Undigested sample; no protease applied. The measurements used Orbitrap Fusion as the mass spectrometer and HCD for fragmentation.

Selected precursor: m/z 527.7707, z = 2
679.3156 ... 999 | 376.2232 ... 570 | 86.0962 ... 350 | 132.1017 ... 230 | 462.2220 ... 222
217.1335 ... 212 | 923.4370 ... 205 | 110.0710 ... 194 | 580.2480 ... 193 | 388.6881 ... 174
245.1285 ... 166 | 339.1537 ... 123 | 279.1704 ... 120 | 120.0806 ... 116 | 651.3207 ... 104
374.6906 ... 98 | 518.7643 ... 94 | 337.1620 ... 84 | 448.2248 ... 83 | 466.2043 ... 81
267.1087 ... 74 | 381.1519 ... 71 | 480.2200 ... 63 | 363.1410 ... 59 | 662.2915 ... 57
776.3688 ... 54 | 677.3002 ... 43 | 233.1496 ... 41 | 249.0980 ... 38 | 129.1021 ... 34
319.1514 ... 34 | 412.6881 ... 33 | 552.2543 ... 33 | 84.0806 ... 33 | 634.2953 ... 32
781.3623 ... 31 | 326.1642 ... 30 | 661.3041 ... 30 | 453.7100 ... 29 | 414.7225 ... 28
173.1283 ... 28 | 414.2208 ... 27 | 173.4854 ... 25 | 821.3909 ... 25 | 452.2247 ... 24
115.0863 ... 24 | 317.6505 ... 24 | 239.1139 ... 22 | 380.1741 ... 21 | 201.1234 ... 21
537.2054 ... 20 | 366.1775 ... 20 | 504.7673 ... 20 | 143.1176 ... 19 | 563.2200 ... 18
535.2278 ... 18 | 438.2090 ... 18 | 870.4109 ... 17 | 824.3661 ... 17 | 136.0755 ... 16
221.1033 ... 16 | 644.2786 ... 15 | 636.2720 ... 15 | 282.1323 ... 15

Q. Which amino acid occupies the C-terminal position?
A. The residue is leucine or isoleucine (L/I).

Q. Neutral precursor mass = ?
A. The value is 1053.527 Da, the product of (m/z − 1.00728) and 2.

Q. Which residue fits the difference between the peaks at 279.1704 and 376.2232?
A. The observed gap, 97.0528, agrees with the residue mass of proline (P), 97.0528.

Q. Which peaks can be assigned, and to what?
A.
| m/z | ion |
|---|---|
| 132.10 | y_1 +I |
| 279.17 | y_2 +F |
| 376.22 | y_3 +P |
| 337.16 | b_3 +AQH |
| 466.20 | b_4 +E |
| 580.25 | b_5 +N |
| 679.32 | b_6 +V |
| 776.37 | b_7 +P |
| 388.69 | b_7 2+ |
| 923.44 | b_8 +F |
| 462.22 | b_8 2+ |
| 319.15 | b_3-H2O |
| 563.22 | b_5-NH3 |
| 661.30 | b_6-H2O |
| 662.29 | b_6-NH3 |
| 380.17 | b_7-NH3 2+ |
| 453.71 | b_8-NH3 2+ |
| 438.21 | a_4 |
| 552.25 | a_5 |
| 651.32 | a_6 |
| 518.76 | prec-H2O 2+ |
| 217.13 | internal-PF-CO |
| 239.11 | internal-HE-CO |
| 245.13 | internal-PF |
| 249.10 | internal-HE-H2O |
| 267.11 | internal-HE |
| 363.14 | internal-HEN-H2O |
| 381.15 | internal-HEN |
| 480.22 | internal-HENV |
| 86.10 | imm(L/I) |
| 110.07 | imm(H) |
| 120.08 | imm(F) |

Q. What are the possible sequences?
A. AQHENVPFI - 99%

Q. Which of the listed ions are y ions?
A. y1, y2 and y3.

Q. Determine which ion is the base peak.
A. The peak at m/z 679.3156 is the ion b_6, which here means the first 6 residues (AQHENV), charge 1+.

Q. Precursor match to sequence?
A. The calculated m/z equals 527.7694; accordingly, the error equals +2.4 ppm.

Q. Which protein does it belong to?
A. Ras GTPase-activating protein 4 (RASA4, O43374), residues 456 to 464 (shared; other genes: 1).